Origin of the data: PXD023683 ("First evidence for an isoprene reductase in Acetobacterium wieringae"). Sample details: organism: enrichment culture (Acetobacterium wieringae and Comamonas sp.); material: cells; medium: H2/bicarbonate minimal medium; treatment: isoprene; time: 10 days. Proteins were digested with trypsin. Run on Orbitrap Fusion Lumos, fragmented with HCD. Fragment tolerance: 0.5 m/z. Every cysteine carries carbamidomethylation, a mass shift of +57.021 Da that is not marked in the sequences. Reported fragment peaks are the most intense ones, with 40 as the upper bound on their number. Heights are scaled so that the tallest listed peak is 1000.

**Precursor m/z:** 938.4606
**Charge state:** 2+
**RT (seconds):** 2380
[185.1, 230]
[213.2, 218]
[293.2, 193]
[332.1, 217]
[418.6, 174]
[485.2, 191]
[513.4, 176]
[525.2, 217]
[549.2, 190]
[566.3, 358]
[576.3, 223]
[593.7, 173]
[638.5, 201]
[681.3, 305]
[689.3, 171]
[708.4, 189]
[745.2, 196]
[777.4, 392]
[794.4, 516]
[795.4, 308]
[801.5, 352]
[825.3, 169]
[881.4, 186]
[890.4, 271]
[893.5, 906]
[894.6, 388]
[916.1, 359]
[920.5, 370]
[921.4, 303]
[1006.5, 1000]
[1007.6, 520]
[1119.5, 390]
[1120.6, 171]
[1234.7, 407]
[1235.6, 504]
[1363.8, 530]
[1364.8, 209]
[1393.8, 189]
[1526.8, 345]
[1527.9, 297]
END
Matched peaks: 566.3 = y4 | 681.3 = y5 +D | 794.4 = y6 +L | 893.5 = y7 +V | 1006.5 = y8 +I | 1119.5 = y9 +I | 1234.7 = y10 +D | 1363.8 = y11 +E | 1526.8 = y12 +Y | 513.4 = b4 | 549.2 = y4-NH3 | 777.4 = y6-NH3 | 332.1 = b3-H2O | 485.2 = a4 | 795.4 = y6 M+1 | 894.6 = y7 M+1 | 1007.6 = y8 M+1 | 1120.6 = y9 M+1 | 1364.8 = y11 M+1 | 1527.9 = y12 M+1
Interpretation: YSVYEDIIVLDNNYR (99%)
PTMs: none
Formula: C85H126N20O28
Theoretical neutral mass: 1874.9050 Da
Matched intensity: 62%
Neutral mass: 1874.907 Da
Residues the ladder does not order: Y1-V3, N12-R15